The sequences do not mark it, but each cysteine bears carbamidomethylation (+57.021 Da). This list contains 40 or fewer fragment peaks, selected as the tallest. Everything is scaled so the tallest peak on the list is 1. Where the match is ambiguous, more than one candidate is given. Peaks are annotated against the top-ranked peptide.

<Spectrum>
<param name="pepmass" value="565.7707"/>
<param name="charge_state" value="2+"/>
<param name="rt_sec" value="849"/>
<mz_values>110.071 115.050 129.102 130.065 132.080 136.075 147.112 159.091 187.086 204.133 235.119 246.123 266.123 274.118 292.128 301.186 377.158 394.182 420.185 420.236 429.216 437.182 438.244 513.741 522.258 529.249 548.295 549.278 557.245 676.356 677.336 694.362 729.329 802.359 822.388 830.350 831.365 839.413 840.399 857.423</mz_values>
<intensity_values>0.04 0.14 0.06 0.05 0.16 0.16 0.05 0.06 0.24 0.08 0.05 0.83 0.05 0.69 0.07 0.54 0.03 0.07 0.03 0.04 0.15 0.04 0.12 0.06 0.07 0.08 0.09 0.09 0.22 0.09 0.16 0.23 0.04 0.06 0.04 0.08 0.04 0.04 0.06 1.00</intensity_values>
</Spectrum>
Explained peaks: imm H (110.071) | y1-H2O+ (129.102) | imm Y (136.075) | y1+ (147.112) | imm W (159.091) | y2+ (204.133) | int. HP (235.119) | a2+ (246.123) | int. QH (266.123) | b2+ (274.118) | int. YQ (292.128) | y3+ (301.186) | int. QQH (394.182) | int. YQQ (420.185) | y4-H2O+ (420.236) | y7++ (429.216) | b3+ (437.182) | y4+ (438.244) | y8-NH3++ (513.741) | y8++ (522.258) | y5-NH3+ (549.278) | int. YQQH (557.245) | y6-NH3+ (677.336) | y6+ (694.362) | a6+ (802.359) | b6+ (830.350) | y7-NH3+ (840.399) | y7+ (857.423)
Hits:
  SWYQQHPGK | 99%
Modified residues: none
Chemical formula: C52H71N15O14
Intensity explained: 83%
Bonds covered: 7 of 8
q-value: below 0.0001
Neutral mass: 1129.527 Da
Cleavage: one end was not made by the enzyme
Residues the ladder does not order: none

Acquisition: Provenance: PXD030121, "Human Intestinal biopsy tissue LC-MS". Species: Homo sapiens. The sample: material: colon biopsy tissue; clinical group: severe ulcerative colitis; treatment: none (no infliximab history). Proteolytic enzyme: trypsin. Instrument and fragmentation method: Orbitrap Exploris 480, HCD.